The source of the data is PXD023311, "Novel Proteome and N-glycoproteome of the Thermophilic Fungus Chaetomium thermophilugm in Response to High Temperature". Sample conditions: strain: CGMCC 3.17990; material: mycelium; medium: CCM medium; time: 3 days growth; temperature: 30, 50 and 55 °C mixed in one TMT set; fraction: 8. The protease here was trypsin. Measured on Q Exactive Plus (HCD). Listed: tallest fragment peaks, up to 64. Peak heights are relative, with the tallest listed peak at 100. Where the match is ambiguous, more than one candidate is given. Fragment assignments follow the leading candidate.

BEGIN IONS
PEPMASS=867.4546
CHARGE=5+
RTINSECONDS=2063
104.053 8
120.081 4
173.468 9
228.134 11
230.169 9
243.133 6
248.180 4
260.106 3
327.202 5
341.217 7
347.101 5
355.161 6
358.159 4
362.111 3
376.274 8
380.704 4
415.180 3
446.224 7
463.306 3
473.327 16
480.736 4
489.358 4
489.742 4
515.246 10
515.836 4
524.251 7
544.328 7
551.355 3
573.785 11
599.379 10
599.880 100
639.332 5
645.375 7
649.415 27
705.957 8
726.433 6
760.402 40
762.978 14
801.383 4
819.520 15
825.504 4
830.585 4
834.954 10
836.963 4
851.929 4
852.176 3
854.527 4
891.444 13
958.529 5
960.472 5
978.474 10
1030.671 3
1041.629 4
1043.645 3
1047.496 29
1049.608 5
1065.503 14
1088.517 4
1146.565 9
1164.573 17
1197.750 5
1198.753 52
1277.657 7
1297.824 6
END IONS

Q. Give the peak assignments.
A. 104.053: M immonium, 228.134: internal NI, 230.169: tag ion, 243.133: internal LE, 260.106: internal C(+57.02)V, 327.202: internal VIN, 341.217: internal INL, 347.101: internal ADC(+57.02), 358.159: internal LED, 362.111: internal SNC(+57.02), 376.274: y1, 415.180: internal LEDG, 473.327: y2, 515.836: y5^2+, 544.328: b3, 551.355: y6^2+, 599.880: y7^2+, 645.375: b4, 649.415: y8^2+, 705.957: y9^2+, 726.433: internal PAAEK(+229.16), 760.402: b5, 762.978: y10^2+, 819.520: y11^2+, 830.585: y3, 891.444: b6, 960.472: b7-18, 978.474: b7, 1030.671: y5, 1047.496: b8-18, 1049.608: y15^2+, 1065.503: b8, 1146.565: b9-18, 1164.573: b9, 1198.753: y7, 1277.657: b10, 1297.824: y8

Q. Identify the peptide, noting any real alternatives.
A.
1. (+229.16)-SNITDMSSVLEDGVADC(+57.02)VISNC(+57.02)VINLVPAAEK(+229.16)PK(+229.16) (near certain)